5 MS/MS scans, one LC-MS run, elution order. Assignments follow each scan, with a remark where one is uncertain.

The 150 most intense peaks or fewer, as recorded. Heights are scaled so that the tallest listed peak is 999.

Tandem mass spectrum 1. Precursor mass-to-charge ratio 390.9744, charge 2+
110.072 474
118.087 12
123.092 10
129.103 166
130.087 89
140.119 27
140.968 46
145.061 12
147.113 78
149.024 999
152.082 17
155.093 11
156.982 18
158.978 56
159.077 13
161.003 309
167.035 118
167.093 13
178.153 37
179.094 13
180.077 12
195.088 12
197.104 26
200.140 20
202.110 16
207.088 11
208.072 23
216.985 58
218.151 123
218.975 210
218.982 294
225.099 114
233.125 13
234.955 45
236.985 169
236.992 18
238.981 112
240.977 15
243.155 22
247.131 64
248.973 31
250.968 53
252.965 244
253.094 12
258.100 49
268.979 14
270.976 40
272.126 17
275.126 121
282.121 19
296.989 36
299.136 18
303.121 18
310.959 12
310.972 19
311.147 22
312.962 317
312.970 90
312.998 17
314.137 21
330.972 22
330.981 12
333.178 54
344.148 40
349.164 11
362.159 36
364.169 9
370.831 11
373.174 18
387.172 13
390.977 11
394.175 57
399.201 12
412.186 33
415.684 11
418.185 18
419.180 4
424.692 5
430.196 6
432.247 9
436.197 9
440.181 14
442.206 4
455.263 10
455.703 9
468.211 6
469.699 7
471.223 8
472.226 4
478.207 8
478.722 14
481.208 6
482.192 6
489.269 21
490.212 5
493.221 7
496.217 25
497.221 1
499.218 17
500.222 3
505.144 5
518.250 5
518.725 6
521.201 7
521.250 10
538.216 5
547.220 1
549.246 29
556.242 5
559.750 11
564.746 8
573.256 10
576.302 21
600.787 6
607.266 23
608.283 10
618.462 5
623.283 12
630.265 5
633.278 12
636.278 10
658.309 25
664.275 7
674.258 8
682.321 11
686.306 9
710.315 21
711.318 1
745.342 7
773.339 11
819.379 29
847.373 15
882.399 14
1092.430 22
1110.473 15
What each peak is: no assignments
Candidate peptides: unassigned

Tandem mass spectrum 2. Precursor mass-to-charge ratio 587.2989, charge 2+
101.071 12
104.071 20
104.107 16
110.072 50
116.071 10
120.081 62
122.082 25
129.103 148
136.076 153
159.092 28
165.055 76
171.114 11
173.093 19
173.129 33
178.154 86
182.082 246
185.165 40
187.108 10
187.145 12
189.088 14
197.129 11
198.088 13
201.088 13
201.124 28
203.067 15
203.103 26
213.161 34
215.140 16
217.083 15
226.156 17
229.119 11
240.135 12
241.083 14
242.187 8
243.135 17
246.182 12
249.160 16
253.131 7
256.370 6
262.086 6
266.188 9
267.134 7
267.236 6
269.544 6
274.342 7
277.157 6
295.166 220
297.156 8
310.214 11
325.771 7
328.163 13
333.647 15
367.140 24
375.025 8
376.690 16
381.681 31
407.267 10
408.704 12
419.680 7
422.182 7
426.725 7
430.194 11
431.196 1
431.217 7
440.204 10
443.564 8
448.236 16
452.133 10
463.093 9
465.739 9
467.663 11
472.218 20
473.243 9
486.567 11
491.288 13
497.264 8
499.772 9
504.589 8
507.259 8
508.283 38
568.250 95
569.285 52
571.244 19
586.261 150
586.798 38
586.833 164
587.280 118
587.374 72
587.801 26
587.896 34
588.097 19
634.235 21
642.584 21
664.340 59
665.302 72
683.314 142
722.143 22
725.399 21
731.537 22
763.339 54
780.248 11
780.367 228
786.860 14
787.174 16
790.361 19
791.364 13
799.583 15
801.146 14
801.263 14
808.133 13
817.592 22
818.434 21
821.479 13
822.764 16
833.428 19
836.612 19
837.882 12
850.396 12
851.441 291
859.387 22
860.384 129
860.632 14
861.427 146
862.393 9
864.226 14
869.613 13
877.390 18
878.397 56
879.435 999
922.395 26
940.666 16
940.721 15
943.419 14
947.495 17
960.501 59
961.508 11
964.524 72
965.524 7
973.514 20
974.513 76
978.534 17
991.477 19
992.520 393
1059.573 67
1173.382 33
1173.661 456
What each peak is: {"182.082": "y1", "295.166": "y2", "491.288": "y4", "973.514": "y8", "201.088": "b2", "472.218": "b4", "683.314": "b6", "780.367": "b7", "879.435": "b8", "992.520": "b9", "277.157": "y2-H2O", "568.250": "b5-H2O", "665.302": "b6-H2O", "333.647": "b6-NH3²⁺", "763.339": "b7-NH3", "381.681": "b7-H2O²⁺", "861.427": "b8-H2O", "431.217": "b8-H2O²⁺", "974.513": "b9-H2O", "173.093": "a2", "851.441": "a8", "964.524": "a9", "185.165": "VL-CO internal", "197.129": "PV internal", "213.161": "VL internal", "310.214": "PVL internal", "407.267": "PPVL internal", "136.076": "imm Y", "965.524": "a9 13C"}
Candidate peptides:
1. EADRNPPVLY	fairly high, 95%

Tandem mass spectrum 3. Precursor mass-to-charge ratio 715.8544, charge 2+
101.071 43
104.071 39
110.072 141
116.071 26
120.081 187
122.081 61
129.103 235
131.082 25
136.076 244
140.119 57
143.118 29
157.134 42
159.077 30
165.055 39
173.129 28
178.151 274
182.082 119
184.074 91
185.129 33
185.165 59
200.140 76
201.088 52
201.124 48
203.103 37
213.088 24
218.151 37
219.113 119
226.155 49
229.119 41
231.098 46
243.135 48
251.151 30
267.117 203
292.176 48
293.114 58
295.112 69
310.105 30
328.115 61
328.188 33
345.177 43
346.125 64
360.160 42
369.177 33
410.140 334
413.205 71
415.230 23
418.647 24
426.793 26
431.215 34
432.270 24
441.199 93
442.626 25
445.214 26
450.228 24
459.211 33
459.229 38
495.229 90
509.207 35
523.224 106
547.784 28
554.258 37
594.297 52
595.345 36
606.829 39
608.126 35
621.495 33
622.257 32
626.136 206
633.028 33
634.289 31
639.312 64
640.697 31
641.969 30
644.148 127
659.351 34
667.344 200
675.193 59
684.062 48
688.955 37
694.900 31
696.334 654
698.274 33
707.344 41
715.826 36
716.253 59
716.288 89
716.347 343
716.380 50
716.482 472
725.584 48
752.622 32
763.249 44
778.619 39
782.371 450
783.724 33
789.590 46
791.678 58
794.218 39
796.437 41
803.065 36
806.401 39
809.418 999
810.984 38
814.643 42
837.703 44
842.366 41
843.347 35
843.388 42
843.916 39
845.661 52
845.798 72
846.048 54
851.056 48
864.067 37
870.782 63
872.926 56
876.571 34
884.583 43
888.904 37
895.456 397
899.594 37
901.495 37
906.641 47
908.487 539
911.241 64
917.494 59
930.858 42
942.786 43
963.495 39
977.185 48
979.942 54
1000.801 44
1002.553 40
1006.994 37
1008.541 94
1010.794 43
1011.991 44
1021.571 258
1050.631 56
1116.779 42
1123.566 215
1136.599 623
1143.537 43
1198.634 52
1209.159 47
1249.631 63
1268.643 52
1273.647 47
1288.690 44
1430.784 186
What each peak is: {"182.082": "y1", "639.312": "y5", "696.334": "y6", "809.418": "y7", "908.487": "y8", "1021.571": "y9", "1136.599": "y10", "295.112": "b2", "410.140": "b3", "523.224": "b4", "1249.631": "b11", "293.114": "y2-H2O", "267.117": "a2", "495.229": "a4", "707.344": "p-NH3²⁺", "131.082": "GT-CO internal", "159.077": "GT internal", "201.088": "AE internal", "201.124": "DL-CO internal", "229.119": "DL internal", "328.188": "DLV internal", "360.160": "MDL internal", "459.229": "MDLV internal", "136.076": "imm Y"}
Candidate peptides:
1. YMDLVLGTRAEY	high, 98%

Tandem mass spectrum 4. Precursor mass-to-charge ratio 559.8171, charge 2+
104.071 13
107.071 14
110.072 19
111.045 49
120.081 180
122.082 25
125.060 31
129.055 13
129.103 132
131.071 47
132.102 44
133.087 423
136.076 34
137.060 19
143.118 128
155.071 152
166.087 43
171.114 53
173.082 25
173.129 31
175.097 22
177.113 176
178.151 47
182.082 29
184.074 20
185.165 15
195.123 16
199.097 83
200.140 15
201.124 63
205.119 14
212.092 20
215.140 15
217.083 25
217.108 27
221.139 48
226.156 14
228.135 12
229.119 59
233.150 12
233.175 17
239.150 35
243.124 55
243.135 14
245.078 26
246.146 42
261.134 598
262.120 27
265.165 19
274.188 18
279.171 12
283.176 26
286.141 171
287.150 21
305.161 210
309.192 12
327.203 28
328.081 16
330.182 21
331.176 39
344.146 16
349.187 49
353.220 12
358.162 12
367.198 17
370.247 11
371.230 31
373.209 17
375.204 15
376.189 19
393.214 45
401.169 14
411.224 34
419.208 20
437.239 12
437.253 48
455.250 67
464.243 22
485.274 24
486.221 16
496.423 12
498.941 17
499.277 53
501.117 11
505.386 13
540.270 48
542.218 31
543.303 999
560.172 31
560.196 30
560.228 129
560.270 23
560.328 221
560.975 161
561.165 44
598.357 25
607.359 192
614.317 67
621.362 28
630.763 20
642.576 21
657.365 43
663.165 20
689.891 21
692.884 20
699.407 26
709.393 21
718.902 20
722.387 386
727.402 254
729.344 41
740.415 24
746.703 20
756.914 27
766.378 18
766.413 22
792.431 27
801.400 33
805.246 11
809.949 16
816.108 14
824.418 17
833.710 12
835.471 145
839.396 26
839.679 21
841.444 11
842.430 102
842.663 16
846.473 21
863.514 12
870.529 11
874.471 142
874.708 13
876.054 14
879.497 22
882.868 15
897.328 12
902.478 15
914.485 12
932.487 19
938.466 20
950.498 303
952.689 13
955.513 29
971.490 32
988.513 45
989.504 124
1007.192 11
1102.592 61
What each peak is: no assignments
Candidate peptides: no reliable match

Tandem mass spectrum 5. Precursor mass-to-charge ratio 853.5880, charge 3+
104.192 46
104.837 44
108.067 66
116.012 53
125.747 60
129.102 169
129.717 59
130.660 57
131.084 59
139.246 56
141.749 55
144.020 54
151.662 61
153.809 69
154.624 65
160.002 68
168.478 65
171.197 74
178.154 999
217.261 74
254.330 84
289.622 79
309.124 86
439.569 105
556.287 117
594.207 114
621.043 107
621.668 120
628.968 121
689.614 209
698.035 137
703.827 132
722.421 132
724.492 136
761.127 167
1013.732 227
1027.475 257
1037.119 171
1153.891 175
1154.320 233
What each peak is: no assignments
Candidate peptides: unassigned

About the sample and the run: Source species: Homo sapiens. HLA class I complexes immunoprecipitated with W6/32 antibody, eluted with acetic acid, peptides separated on ProSwift RP-1S into two pooled fractions (even/odd), label-free, Orbitrap Fusion Lumos. Sample conditions: strain: HCT116; material: colon cancer cells. The peptides went into the measurement without being digested by a protease. The mass spectrometer used for acquisition was Orbitrap Fusion Lumos.